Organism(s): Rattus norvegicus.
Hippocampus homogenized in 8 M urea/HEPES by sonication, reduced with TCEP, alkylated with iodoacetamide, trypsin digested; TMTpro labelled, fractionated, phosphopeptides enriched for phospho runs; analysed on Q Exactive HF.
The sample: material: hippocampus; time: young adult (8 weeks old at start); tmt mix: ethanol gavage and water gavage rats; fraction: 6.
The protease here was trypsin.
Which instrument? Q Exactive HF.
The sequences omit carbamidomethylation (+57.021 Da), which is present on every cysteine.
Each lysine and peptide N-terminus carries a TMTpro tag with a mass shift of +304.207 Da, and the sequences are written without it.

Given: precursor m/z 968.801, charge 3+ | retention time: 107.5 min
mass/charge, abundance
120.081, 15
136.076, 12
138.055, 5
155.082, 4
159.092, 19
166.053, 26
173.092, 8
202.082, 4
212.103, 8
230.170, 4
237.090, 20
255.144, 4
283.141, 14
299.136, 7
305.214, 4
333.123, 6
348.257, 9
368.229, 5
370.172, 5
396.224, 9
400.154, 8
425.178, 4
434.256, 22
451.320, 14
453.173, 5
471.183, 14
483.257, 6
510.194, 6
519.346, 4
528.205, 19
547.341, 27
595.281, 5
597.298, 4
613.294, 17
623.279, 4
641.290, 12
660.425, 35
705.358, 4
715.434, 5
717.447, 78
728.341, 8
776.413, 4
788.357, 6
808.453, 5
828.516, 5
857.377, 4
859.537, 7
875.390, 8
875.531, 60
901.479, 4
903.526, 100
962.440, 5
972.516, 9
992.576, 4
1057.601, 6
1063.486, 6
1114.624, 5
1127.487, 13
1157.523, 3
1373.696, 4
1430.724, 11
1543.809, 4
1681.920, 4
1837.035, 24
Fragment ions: y(1) 166.053 | y(2) 237.090 | y(3) 400.154 | y(11) 1127.487 | b(1) 434.256 | b(2) 547.341 | b(3) 660.425 | b(4) 717.447 | b(5) 903.526 | b(7) 1057.601 | b(8) 1114.624 | b(11) 1373.696 | b(12) 1430.724 | b(13) 1543.809 | y(2)-CH4SO 173.092 | y(11)-CH4SO 1063.486 | a(2) 519.346 | a(5) 875.531 | PG internal 155.082 | SN internal 202.082 | PGG internal 212.103 | PGGA internal 283.141 | PGGS internal 299.136 | SNM internal 333.123 | PGGAI internal 396.224 | PGGSGD internal 471.183 | PGGAIS internal 483.257 | F immonium 120.081 | Y immonium 136.076 | W immonium 159.092 | cleaved tag 305.214
Shortlist:
1) EIIGWPGGSGDGIFSPGGAISNMYAM[+15.9949] | 99%
PTMs: oxidation on M26
Backbone bonds with an ion: 14 of 25
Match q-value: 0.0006
Taxon: Rattus norvegicus
Precursor neutral mass: 2903.381 Da
Order not fixed by the main ion series: P6-G7, S9-D11, F14-S15, P16-M23